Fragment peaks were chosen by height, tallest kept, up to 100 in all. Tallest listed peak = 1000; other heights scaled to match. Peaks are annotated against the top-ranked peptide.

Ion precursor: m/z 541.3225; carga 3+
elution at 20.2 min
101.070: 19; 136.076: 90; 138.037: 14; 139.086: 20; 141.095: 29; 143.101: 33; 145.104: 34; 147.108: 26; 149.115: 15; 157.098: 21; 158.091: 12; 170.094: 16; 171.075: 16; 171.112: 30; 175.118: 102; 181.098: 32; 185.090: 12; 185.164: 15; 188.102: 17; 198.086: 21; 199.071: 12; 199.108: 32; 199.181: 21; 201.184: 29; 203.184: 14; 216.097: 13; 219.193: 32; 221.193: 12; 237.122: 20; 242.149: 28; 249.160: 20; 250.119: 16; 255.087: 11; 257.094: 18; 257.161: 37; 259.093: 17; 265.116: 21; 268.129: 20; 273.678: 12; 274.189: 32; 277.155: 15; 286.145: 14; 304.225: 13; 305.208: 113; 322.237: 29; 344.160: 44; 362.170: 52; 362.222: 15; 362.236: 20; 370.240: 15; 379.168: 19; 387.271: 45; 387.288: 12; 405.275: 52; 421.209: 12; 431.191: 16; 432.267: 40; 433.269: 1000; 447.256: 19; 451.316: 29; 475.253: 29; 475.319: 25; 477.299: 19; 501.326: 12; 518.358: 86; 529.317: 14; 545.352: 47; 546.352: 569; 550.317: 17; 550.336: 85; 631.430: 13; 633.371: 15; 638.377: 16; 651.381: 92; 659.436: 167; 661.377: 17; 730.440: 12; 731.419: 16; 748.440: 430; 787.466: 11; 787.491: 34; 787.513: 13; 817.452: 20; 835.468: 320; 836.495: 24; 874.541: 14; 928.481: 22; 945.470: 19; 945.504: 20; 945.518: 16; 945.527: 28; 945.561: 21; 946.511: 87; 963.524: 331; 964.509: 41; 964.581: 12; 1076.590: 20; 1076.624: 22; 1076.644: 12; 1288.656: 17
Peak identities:
175.118: y1+
274.189: y2+
387.271: y3+
550.336: y4+
651.381: y5+
748.440: y6+
835.468: y7+
963.524: y8+
1076.624: y9+
433.269: b1+
546.352: b2+
659.436: b3+
787.491: b4+
874.541: b5+
158.091: y1-NH3+
257.161: y2-NH3+
370.240: y3-NH3+
633.371: y5-H2O+
731.419: y6-NH3+
817.452: y7-H2O+
945.518: y8-H2O+
946.511: y8-NH3+
405.275: a1+
518.358: a2+
157.098: int. SP-CO
171.112: int. PT-CO
181.098: int. PT-H2O
185.090: int. SP
188.102: int. QS-CO
198.086: int. QS-H2O
199.108: int. PT
216.097: int. QS
237.122: int. TY-CO
242.149: int. IQ
249.160: int. YI-CO
265.116: int. TY
277.155: int. YI
344.160: int. PTY-H2O
362.170: int. PTY
475.253: int. PTYI
101.070: imm(Q)
136.076: imm(Y)
Proposed sequence: [+304.2054]-QIIQSPTYIVR (prob. 99%)
Error: -3.0 ppm
Bond coverage: 10 of 10
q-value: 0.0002
Order taken from the database: none

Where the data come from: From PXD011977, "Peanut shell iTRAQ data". Sample organism: Arachis hypogaea. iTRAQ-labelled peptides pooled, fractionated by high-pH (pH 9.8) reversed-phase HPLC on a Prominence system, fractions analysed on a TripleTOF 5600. Enzyme: trypsin. Instrument of acquisition: TripleTOF 5600.